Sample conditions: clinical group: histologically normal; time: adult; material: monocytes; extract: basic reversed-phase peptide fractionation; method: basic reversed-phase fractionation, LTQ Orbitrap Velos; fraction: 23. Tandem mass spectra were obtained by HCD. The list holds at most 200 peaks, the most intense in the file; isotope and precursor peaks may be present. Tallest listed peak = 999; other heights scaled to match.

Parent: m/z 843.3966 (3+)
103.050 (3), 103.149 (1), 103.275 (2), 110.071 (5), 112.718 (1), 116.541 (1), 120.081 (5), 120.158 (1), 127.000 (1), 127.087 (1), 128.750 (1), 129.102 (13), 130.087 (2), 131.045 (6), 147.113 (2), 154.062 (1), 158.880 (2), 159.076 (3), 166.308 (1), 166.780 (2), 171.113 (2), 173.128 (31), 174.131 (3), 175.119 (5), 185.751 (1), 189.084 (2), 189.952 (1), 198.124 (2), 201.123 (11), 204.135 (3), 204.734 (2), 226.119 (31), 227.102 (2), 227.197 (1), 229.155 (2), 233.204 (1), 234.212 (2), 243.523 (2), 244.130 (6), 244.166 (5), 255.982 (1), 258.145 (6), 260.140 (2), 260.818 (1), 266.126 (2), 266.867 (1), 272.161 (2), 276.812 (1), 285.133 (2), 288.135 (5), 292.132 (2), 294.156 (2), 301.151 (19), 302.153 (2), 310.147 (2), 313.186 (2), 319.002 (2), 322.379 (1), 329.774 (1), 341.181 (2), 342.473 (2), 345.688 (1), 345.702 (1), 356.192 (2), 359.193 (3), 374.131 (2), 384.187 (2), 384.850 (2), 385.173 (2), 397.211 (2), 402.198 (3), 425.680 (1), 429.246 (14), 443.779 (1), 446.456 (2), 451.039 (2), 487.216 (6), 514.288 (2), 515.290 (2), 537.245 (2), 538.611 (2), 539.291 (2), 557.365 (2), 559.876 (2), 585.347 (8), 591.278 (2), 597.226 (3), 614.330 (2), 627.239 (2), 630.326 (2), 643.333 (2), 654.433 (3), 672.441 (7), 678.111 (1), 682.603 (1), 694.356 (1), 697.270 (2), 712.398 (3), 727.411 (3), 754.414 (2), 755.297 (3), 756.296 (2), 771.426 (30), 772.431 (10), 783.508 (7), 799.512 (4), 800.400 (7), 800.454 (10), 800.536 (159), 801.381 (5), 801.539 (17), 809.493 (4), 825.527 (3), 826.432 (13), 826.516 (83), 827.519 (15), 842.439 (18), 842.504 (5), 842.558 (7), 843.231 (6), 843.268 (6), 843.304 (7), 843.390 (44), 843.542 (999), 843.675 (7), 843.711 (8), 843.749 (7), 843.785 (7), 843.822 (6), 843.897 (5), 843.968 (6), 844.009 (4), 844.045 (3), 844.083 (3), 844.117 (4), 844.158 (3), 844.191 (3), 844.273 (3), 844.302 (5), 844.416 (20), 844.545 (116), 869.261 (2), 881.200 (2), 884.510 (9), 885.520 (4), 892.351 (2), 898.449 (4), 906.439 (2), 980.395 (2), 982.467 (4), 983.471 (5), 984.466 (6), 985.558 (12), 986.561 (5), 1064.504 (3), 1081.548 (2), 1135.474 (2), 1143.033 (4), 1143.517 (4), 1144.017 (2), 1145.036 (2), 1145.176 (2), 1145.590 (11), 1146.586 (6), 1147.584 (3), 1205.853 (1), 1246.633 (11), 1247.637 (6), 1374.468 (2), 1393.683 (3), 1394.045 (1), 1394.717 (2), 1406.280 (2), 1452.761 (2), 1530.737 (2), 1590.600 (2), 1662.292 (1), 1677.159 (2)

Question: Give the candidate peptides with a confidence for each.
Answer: (carb)-SLGTSEDHQHFTC(cam)TIWRPQGK
How sure: 99%
Other candidates: none close

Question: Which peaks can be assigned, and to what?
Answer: 147.113 y1, 204.135 y2, 429.246 y4, 585.347 y5, 771.426 y6, 884.510 y7, 985.558 y8, 1145.590 y9, 1246.633 y10, 898.449 y14++, 1143.033 y19++, 131.045 b1, 244.130 b2, 301.151 b3, 402.198 b4, 1135.474 b10, 129.102 y1-H2O, 130.087 y1-NH3, 226.119 b2-H2O, 384.187 b4-H2O, 103.050 a1, 272.161 int LGT, 359.193 int LGTS, 110.071 immonium H, 120.081 immonium F, 302.153 b3 isotope, 772.431 y6 isotope, 885.520 y7 isotope, 986.561 y8 isotope, 1146.586 y9 isotope, 1147.584 y9 2nd isotope, 1247.637 y10 isotope

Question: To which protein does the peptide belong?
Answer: Myeloid-derived growth factor (MYDGF, Q969H8), residues 80 to 100.